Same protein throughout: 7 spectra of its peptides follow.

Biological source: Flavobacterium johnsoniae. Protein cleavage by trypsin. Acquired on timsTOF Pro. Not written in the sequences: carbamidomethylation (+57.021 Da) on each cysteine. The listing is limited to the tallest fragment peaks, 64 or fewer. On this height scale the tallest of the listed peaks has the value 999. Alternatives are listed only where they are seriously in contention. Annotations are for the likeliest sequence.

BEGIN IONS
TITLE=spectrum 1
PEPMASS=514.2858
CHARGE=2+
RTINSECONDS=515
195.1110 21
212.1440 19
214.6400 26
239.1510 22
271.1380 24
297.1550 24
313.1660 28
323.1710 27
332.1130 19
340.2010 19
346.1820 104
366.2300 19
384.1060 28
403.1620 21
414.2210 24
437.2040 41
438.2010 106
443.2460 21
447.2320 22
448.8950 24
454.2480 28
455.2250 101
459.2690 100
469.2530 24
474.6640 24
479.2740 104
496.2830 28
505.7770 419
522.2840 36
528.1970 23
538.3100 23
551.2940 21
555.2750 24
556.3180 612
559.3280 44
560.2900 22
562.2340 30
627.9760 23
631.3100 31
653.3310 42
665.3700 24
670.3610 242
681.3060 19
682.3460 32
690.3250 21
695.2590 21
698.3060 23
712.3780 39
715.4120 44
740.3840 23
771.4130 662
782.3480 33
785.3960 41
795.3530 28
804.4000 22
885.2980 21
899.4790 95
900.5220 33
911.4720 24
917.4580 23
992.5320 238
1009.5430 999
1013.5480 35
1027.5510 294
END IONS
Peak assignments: y3 +GNR (346.1820), y4 +I (459.2690), y5 +P (556.3180), y6 +N (670.3610), y7 +T (771.4130), y6-NH3 (653.3310), b2-H2O (239.1510), b3-H2O (340.2010), b4-NH3 (455.2250), b5-H2O (551.2940)
Match: QKTNPIGNR (99%)

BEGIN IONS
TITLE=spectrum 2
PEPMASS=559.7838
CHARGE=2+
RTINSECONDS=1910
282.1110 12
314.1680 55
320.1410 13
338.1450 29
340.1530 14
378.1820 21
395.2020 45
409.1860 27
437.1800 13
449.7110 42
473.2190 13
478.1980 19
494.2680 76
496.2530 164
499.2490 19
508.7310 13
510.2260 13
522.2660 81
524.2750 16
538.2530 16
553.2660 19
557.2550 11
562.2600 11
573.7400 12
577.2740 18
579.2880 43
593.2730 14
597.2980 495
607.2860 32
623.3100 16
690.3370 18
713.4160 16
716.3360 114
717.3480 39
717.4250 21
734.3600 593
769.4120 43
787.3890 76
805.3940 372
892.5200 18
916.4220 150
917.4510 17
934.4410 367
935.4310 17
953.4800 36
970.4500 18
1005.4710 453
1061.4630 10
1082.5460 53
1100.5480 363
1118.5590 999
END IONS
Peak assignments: y3 +YGR (395.2020), y4 +T (496.2530), y5 +T (597.2980), y6 +H (734.3600), y7 +A (805.3940), y8 +E (934.4410), y9 +A (1005.4710), b3 +LAE (314.1680), b5 +AH (522.2660), b6 +T (623.3100), y3-NH3 (378.1820), y5-H2O (579.2880), y6-H2O (716.3360), y7-H2O (787.3890), y8-H2O (916.4220), a5 (494.2680), p (1118.5590), internal-EAH (338.1450)
Match: LAEAHTTYGR (99%)

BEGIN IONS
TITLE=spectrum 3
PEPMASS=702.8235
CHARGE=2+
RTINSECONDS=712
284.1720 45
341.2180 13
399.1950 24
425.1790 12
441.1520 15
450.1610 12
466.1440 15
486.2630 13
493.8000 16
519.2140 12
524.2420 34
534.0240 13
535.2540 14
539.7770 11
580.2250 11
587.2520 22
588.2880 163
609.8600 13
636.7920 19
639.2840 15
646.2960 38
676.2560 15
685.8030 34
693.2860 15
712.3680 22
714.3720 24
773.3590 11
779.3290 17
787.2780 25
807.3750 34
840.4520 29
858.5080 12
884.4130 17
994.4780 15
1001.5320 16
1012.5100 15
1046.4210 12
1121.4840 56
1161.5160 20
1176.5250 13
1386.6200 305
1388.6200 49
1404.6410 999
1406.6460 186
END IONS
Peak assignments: y2 +HK (284.1720), y3 +D (399.1950), y6 +LAE (712.3680), y7 +K (840.4520), y9 +GD (1012.5100), y10^2+ +Y (588.2880), b4 (450.1610), b6 +DK (693.2860), b10 (1121.4840), y9-H2O (994.4780), y11-H2O^2+ (636.7920), b6-NH3 (676.2560), p (1404.6410)
Match: NDYGDKLAEDHK (99%)

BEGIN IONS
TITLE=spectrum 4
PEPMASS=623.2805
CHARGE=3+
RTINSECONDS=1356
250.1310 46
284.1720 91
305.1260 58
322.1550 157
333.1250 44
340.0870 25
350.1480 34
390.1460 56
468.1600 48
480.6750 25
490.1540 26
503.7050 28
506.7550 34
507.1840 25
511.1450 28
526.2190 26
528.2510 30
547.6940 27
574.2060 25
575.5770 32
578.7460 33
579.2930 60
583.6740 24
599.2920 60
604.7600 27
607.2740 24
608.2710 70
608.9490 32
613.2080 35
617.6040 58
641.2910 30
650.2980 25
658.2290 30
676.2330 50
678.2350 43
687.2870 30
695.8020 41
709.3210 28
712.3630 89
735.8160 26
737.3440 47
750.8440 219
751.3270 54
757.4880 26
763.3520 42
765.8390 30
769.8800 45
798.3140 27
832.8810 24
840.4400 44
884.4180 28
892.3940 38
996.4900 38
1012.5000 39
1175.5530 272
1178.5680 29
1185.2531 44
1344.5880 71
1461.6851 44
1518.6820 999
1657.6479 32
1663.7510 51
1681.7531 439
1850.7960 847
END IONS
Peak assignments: y2 +HK (284.1720), y4 +ED (528.2510), y6 +LA (712.3630), y9 +GDK (1012.5000), y9^2+ (506.7550), y10 +Y (1175.5530), y13 +GND (1461.6851), y14 +G (1518.6820), y15 +Y (1681.7531), b2 +WY (350.1480), b10^2+ (578.7460), y10-H2O^2+ (579.2930), y14-H2O^2+ (750.8440), y14-NH3^2+ (751.3270), y15-H2O (1663.7510), b6-NH3 (676.2330), a2 (322.1550), p-NH3^3+ (617.6040)
Match: WYGGNDYGDKLAEDHK (99%)

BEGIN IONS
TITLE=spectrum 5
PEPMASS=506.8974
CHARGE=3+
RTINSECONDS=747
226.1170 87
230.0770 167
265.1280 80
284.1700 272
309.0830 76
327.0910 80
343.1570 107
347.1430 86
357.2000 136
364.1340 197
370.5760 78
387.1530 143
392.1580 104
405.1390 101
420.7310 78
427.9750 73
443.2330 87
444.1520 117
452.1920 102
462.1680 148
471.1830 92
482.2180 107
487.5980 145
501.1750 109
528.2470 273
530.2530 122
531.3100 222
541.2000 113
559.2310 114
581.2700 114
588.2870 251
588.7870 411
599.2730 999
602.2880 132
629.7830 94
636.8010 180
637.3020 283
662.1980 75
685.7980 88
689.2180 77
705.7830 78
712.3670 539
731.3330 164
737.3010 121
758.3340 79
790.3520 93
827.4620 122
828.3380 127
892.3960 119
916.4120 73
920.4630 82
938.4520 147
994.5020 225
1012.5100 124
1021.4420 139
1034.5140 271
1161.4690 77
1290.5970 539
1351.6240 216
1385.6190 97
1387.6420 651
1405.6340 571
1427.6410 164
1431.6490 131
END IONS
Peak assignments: y2 +HK (284.1700), y4 +ED (528.2470), y5 +A (599.2730), y6 +L (712.3670), y7^2+ +K (420.7310), y9 +GD (1012.5100), y10^2+ +Y (588.2870), y11 +D (1290.5970), y13^2+ +GN (731.3330), y5-H2O (581.2700), y8-NH3 (938.4520), y9-H2O (994.5020), y11-H2O^2+ (636.8010), b4-NH3 (327.0910), b7-NH3 (662.1980), b9-NH3^2+ (452.1920)
Match: GGNDYGDKLAEDHK (99%)

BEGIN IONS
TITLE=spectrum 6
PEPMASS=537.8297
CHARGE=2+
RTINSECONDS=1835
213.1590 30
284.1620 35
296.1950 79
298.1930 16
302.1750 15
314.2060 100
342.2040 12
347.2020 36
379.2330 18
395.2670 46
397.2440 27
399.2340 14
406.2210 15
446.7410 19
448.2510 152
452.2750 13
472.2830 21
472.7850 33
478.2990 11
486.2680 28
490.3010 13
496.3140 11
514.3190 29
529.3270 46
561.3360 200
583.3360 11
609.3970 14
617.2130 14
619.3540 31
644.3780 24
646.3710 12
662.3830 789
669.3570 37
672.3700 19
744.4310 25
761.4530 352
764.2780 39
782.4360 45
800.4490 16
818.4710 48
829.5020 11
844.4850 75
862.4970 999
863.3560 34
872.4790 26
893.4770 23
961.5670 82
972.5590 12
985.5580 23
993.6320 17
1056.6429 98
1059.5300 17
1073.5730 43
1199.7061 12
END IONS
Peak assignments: y3 +TAR (347.2020), y4 +T (448.2510), y5 +I (561.3360), y6 +T (662.3830), y7 +V (761.4530), y8 +T (862.4970), y9 +V (961.5670), b2 +LV (213.1590), b3 +T (314.2060), b5 +VT (514.3190), b8 +ITT (829.5020), y6-H2O (644.3780), y7-NH3 (744.4310), y8-H2O (844.4850), y9-H2O^2+ (472.2830), b3-H2O (296.1950), b4-H2O (395.2670), b5-H2O (496.3140), b6-H2O (609.3970)
Match: LVTVTITTAR (99%)

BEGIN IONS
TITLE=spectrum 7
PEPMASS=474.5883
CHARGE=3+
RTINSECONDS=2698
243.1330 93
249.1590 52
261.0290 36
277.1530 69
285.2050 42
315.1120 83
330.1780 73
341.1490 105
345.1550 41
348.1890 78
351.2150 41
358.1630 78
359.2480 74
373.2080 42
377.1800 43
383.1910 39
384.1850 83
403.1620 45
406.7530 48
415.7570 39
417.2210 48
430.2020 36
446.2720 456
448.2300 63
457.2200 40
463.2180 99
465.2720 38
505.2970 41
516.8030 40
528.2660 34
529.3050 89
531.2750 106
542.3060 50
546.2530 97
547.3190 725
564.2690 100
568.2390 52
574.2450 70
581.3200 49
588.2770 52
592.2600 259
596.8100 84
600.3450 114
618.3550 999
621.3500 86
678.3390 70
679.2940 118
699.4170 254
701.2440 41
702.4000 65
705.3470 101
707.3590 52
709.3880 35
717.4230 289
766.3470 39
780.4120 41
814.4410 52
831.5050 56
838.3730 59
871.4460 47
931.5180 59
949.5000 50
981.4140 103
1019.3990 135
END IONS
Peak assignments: y4 (446.2720), y5 +T (547.3190), y6 +A (618.3550), y7 +V (717.4230), y8^2+ +L (415.7570), b2 +EL (243.1330), b3 +D (358.1630), b5 +AY (592.2600), b6 +L (705.3470), y5-H2O (529.3050), y6-H2O (600.3450), y7-H2O (699.4170), y8-H2O^2+ (406.7530), y11-H2O^2+ (581.3200), b5-H2O (574.2450), a5 (564.2690), internal-YL-CO (249.1590), internal-YL (277.1530), internal-AYL (348.1890), internal-ATSI (373.2080), internal-LDAY (463.2180)
Match: ELDAYLVATSIAR (90%)

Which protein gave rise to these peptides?
Small ribosomal subunit protein uS3 (rpsC, A5FMZ4).

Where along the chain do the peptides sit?
QKTNPIGNR (3-11), WYGGNDYGDKLAEDHK (22-37), GGNDYGDKLAEDHK (24-37), NDYGDKLAEDHK (26-37), LVTVTITTAR (62-71), ELDAYLVATSIAR (109-121), LAEAHTTYGR (185-194).

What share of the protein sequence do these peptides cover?
58 of 252 residues (23%).